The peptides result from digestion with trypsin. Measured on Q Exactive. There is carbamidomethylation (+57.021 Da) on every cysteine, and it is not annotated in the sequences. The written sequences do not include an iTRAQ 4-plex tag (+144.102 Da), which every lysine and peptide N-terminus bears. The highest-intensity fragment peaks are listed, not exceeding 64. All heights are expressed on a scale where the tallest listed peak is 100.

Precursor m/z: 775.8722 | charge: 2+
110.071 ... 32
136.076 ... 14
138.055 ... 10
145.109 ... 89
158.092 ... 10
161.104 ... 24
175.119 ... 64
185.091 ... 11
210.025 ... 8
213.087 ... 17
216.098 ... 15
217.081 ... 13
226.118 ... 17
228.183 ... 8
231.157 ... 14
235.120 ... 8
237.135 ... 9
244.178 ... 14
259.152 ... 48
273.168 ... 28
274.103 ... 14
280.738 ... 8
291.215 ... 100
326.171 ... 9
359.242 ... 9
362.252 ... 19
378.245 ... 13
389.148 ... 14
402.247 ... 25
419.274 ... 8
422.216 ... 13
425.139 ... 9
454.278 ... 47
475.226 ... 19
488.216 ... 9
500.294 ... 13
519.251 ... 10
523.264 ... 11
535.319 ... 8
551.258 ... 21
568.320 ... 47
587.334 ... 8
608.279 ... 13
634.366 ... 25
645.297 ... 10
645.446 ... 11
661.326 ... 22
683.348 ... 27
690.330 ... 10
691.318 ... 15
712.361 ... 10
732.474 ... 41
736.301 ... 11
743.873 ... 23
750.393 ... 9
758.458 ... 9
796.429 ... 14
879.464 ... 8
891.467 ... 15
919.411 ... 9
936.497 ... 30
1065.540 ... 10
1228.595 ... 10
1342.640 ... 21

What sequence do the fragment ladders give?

The precursor is at m/z 775.8722, its charge is 2+, and its neutral mass is 1549.730 Da.

Series: y; read from: C-terminus; start: water plus a proton (19.018):
y1 291.215: +272.197 = K(+144.10)
y2 454.278: +163.063 = Y
y3 568.320: +114.042 = N
y4 683.348: +115.028 = D
y5 796.429: +113.081 = L/I
Subtract the last y ion from the whole peptide (MH+): 754.31 = a gap of unknown composition

The b ions, taken from the N-terminus, build up from a proton (1.007):
b1 259.152: +258.145 = N with the terminal +144.10
b2 422.216: +163.064 = Y
b3 551.258: +129.042 = E
b4 608.279: +57.021 = G

Given the precursor mass, the b ion at 608.279 and the y ion at 796.429 break bonds that are 147.04 apart: M(+15.99)

Match: NYEGM(ox)IDNYK, calculated mass 1549.733 Da. The ladders do not distinguish L from I.

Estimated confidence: very high
Matched peaks: [(291.215, "y1"), (454.278, "y2"), (568.320, "y3"), (683.348, "y4"), (796.429, "y5"), (259.152, "b1"), (422.216, "b2"), (551.258, "b3"), (608.279, "b4"), (879.464, "y6-CH4SO"), (1065.540, "y8-CH4SO"), (1228.595, "y9-CH4SO"), (691.318, "b5-CH4SO"), (231.157, "a1"), (523.264, "a3"), (743.873, "precursor-CH4SO^2"), (136.076, "immonium Y"), (145.109, "intact tag")]